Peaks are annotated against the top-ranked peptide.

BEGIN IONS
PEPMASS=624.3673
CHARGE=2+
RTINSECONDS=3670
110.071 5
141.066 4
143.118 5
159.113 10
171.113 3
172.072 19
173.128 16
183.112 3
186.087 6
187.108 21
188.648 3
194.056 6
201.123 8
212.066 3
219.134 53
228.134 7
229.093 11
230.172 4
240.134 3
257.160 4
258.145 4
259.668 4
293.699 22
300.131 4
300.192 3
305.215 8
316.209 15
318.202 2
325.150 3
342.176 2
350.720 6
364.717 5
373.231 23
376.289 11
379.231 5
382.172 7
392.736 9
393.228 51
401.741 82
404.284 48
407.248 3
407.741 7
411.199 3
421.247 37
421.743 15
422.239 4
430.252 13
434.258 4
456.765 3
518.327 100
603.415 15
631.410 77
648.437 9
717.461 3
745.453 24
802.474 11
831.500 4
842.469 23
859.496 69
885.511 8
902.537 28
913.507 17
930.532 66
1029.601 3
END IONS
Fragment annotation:
518.327: b2
631.410: b3
859.496: b6
930.532: b7
219.134: y2
404.284: b1
902.537: a7
745.453: b4
842.469: b6-NH3
187.108: internal-VS
172.072: internal-NG
913.507: b7-NH3
603.415: a3
229.093: internal-NGG
376.289: a1
802.474: b5
159.113: internal-VS-CO
305.215: cleaved tag
201.123: y2-H2O
228.134: internal-NI
186.087: internal-GGA
143.118: internal-AV-CO
831.500: a6
300.131: internal-NGGA
258.145: internal-AVS
717.461: a4
300.192: y3-H2O
1029.601: b8
171.113: internal-AV
240.134: internal-AVS-H2O
318.202: y3
342.176: internal-NIN
Suggested sequence: [+304.2071]-VNINGGAVSL (0.99)
Molecular formula: C48[13C]7H95N13[15N]2O17
Theoretical neutral mass: 1246.7206 Da
Cleavages seen: 8 of 9
Stretches of unproven order: S9-L10

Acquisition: This sample is of Homo sapiens origin. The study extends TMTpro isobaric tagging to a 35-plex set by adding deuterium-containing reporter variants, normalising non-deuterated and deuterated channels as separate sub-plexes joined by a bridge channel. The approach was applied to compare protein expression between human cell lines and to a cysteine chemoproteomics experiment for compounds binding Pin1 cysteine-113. Sample details: material: cells. Proteolysis: trypsin. Tandem mass spectra were obtained by HCD.